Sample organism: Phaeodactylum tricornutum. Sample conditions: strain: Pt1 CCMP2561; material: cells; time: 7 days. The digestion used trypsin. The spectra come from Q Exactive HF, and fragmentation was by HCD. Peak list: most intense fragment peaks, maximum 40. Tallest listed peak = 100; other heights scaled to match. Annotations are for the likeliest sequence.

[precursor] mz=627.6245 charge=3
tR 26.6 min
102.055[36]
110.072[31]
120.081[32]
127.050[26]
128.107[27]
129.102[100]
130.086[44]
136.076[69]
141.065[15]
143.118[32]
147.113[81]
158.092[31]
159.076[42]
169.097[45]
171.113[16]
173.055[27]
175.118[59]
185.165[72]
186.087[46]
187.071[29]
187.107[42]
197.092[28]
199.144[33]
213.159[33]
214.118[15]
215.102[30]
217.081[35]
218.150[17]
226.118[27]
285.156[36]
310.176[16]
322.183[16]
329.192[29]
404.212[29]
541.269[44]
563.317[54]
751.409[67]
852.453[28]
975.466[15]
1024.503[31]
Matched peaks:
| m/z | ion |
|---|---|
| 129.102 | y1-H2O |
| 147.113 | y1 |
| 751.409 | y7 |
| 130.086 | y1-NH3 |
| 541.269 | y5 |
| 285.156 | internal VNA |
| 110.072 | imm. H |
| 1024.503 | y10 |
| 404.212 | y4 |
| 852.453 | y8 |
| 173.055 | b2 |
| 218.150 | y2 |
Possible peptides:
1) GDVNAVDADGDTPLHDAAK - 90%
PTMs: none; Chemical formula: C77H121N23O32; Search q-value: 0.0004; Protein match: Ankyrin (PTTT1_LOCUS8940, A0A8J9S0G6); Protein's organism: Phaeodactylum tricornutum; Precursor neutral mass: 1879.852 Da; Order not fixed by the main ion series: G1-D2, V3-D9, G10-D11, P13-L14, D16-A17